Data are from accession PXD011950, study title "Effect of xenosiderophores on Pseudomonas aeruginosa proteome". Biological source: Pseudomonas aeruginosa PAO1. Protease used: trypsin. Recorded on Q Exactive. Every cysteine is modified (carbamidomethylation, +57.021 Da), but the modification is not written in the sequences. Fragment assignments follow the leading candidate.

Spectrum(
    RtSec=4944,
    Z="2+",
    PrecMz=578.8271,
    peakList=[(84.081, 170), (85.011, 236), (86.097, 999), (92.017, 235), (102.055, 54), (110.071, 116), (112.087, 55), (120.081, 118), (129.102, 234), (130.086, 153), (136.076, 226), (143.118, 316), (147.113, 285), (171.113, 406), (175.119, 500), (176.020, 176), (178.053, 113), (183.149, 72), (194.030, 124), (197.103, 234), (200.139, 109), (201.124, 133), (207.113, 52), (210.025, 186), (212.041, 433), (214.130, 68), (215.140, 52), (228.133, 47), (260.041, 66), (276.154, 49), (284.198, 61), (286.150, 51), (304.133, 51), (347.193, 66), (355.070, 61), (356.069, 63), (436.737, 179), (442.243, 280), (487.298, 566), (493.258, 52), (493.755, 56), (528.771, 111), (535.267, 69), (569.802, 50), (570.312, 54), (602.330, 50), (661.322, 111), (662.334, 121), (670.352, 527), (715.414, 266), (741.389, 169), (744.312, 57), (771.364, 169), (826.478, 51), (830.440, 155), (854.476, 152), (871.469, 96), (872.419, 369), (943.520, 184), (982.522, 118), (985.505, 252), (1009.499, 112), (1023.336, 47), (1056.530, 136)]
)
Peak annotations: 175.119 (y1 +R), 487.298 (y4 +ALQ), 602.330 (y5 +D), 715.414 (y6 +L), 830.440 (y7 +D), 943.520 (y8 +L), 214.130 (b2 +GR), 442.243 (b4 +LD), 670.352 (b6 +LD), 741.389 (b7 +A), 854.476 (b8 +L), 982.522 (b9 +Q), 286.150 (y2-NH3), 197.103 (b2-NH3), 826.478 (a8), 570.312 (p-NH3++), 86.097 (Imm-L/I), 112.087 (Imm-R-NH3)
Call: GRLDLDALQR
Posterior probability: 0.99
Not ruled out: none in contention
Modified residues: none
Chemical formula: C48H85N17O16
Calculated monoisotopic mass: 1155.6360 Da
Bonds covered: 8 of 9
Measured neutral mass: 1155.640 Da
Order taken from the database: G1-R2